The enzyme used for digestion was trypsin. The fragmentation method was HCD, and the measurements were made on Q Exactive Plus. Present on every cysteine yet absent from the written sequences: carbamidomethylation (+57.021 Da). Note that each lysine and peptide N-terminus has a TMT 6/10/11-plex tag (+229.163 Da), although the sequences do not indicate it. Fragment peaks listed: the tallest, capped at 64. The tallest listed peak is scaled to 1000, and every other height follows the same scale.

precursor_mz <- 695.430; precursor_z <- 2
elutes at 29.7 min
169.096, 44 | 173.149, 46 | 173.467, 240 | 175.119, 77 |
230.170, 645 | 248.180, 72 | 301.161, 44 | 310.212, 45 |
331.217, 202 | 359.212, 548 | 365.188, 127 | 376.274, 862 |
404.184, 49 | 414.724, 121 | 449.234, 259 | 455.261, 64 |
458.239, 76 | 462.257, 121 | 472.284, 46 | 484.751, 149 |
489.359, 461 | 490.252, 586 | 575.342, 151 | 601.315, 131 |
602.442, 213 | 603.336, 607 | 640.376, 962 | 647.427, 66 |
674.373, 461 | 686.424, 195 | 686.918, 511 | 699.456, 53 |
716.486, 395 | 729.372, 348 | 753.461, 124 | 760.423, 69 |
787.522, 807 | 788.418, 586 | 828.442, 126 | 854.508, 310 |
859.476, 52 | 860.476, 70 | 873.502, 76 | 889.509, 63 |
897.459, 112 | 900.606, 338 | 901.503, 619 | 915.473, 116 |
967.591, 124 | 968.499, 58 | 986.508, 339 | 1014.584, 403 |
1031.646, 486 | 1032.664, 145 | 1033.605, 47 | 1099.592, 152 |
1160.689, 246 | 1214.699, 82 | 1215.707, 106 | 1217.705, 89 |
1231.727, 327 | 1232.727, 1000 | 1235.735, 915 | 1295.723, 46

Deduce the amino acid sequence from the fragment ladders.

The precursor at m/z 695.430, charge 2+, has a neutral mass of 1388.845 Da.

From the C-terminus, the y series, with water plus one proton (19.018) as its origin:
y1 376.274: +357.256 = K(+229.16)
y2 489.359: +113.085 = L/I
y3 602.442: +113.083 = L/I
y4 716.486: +114.044 = N
y5 787.522: +71.036 = A
y6 900.606: +113.084 = L/I
y7 1031.646: +131.040 = M
The gap from the last y ion to the whole peptide (MH+) is 358.21, which corresponds to E with the terminal +229.16

b series, N-terminal residue first, counted from a proton (1.007):
b1 359.212: +358.205 = E with the terminal +229.16
b2 490.252: +131.040 = M
b3 603.336: +113.084 = L/I
b4 674.373: +71.037 = A
b5 788.418: +114.045 = N
b6 901.503: +113.085 = L/I
b7 1014.584: +113.081 = L/I
Beyond the last b ion, up to the whole peptide (MH+, less water): 357.26 = K(+229.16)

Spectrum assigned to EMIANLLK (calc. 1388.847 Da). Telling L from I takes more than these masses.

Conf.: 0.99
Explained peaks:
ion	m/z
y1	376.274
y2	489.359
y3	602.442
y4	716.486
y5	787.522
y6	900.606
y7	1031.646
b1	359.212
b2	490.252
b3	603.336
b4	674.373
b5	788.418
b6	901.503
b7	1014.584
y4-NH3	699.456
a1	331.217
a2	462.257
a3	575.342
a5	760.423
a6	873.502
prec-H2O 2+	686.424
prec-NH3 2+	686.918
whole tag	230.170